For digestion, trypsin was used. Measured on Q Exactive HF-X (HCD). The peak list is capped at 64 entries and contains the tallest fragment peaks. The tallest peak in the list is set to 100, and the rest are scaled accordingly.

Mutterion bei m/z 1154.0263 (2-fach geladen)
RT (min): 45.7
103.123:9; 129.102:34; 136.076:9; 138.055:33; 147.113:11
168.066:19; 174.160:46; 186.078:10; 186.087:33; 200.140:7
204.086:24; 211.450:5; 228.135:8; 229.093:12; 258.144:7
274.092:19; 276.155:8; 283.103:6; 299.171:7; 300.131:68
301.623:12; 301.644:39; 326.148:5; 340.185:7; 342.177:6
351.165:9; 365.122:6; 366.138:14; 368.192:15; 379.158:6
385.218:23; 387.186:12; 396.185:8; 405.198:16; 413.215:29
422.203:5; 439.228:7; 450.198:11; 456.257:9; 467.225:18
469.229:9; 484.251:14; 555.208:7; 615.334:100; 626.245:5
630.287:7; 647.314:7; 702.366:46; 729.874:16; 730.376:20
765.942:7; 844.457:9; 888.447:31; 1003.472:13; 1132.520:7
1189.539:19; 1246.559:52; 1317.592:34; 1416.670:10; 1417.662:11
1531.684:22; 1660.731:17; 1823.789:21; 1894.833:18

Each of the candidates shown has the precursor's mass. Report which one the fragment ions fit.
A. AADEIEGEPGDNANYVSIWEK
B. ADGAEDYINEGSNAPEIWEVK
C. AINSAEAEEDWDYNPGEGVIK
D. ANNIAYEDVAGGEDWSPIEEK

D, i.e. ANNIAYEDVAGGEDWSPIEEK. The number of matched b and y ions is 2 for A, 1 for B, 2 for C and 21 for D.

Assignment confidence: confident, 99%
Identified fragments:
129.102: y1-H2O
136.076: immonium Y
147.113: y1
186.087: b2
200.140: internal NI-CO
228.135: internal NI
229.093: internal NN
258.144: y2-H2O
276.155: y2
283.103: b3-NH3
299.171: internal NIA
300.131: b3
340.185: internal PIE
342.177: internal NNI
385.218: a4
387.186: y3-H2O
396.185: b4-NH3
405.198: y3
413.215: b4
456.257: a5
467.225: b5-NH3
469.229: internal PIEE
484.251: b5
615.334: y5
630.287: b6-NH3
647.314: b6
702.366: y6
888.447: y7
1003.472: y8
1132.520: y9
1189.539: y10
1246.559: y11
1317.592: y12
1416.670: y13
1417.662: y13 isotope
1531.684: y14
1660.731: y15
1823.789: y16
1894.833: y17